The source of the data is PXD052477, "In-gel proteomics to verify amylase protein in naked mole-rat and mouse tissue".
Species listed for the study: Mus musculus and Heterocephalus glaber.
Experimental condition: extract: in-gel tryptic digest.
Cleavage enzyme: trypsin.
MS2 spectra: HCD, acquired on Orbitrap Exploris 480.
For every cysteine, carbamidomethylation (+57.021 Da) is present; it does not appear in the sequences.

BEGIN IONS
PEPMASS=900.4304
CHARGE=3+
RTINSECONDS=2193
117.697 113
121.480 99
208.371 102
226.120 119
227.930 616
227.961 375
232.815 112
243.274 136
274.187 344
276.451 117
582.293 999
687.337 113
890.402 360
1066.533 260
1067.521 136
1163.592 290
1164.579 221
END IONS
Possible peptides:
  KFEEGSFANSVDPQPPGPQPSGGDVR (60%)
Identified fragments: 582.29 = y12++; 274.19 = y2; 1163.59 = y12; 1066.53 = y11; 226.12 = PQ internal; 687.34 = y7